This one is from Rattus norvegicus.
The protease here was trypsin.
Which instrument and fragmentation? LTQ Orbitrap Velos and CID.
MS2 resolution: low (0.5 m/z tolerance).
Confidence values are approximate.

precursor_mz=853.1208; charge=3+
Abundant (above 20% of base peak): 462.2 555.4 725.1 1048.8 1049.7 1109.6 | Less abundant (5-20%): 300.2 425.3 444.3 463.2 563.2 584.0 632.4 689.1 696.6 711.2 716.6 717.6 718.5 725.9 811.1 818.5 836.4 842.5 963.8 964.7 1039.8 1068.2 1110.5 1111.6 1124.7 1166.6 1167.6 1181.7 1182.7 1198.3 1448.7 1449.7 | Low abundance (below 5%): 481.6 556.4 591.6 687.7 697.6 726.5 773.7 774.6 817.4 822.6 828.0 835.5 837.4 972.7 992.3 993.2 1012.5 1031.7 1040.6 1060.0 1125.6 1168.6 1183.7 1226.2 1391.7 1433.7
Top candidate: GHP(+15.99)GPLGPQGPIGPLGPP(+15.99)GP(+15.99)IGIP(+15.99)GEK (40%)
What each peak is: 444.3 is b5-H2O, 462.2 is b5, 463.2 is b5 13C, 555.4 is y11++, 563.2 is b12++, 584.0 is y12++, 591.6 is b13++, 632.4 is b7, 689.1 is y14++, 696.6 is b15++, 717.6 is y15++, 725.1 is b16++, 822.6 is y17++, 842.5 is y8, 963.8 is y20++, 992.3 is y21++, 1012.5 is y10, 1039.8 is y22-H2O++, 1048.8 is y22++, 1109.6 is y11, 1110.5 is y11 13C, 1124.7 is b12, 1166.6 is y12, 1167.6 is y12 13C, 1181.7 is b13, 1182.7 is b13 13C, 1391.7 is b15, 1433.7 is y15, 1448.7 is b16, 1449.7 is b16 13C